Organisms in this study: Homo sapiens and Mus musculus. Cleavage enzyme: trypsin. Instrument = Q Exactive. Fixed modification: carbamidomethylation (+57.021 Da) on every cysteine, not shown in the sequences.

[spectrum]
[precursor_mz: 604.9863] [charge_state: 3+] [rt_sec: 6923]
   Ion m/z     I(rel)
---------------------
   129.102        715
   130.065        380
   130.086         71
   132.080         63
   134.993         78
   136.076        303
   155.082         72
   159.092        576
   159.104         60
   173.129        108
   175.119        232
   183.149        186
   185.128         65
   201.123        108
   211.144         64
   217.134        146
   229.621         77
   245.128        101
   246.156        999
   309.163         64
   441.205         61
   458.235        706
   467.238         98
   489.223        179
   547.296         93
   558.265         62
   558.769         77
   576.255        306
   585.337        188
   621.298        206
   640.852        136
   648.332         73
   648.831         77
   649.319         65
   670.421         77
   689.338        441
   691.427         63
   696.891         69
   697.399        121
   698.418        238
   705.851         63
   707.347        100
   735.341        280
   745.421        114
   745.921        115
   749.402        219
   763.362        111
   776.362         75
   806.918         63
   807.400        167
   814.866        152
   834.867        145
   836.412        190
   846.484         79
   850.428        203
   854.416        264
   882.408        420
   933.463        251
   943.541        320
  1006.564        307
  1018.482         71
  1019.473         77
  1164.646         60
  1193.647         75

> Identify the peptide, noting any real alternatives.
ISDLRIPPNWYPDAR
Match probability: 99%
Alternative assignments: -

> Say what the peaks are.
- immonium Y, 136.08
- immonium W, 159.09
- a(2), 173.13
- y(1), 175.12
- int(IP-CO), 183.15
- b(2), 201.12
- int(IP), 211.14
- y(4)^2, 229.62
- y(2), 246.16
- y(4)-NH3, 441.21
- y(4), 458.24
- y(9)^2, 558.27
- y(9)^2+i, 558.77
- b(5), 585.34
- y(5), 621.30
- a(6), 670.42
- b(6), 698.42
- y(12)^2, 749.40
- y(13)^2, 806.92
- y(14)^2, 850.43
- b(9), 1006.56
- y(8), 1018.48

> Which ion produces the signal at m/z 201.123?
m/z 201.123 corresponds to b(2), i.e. the first 2 residues (IS), charge 1+.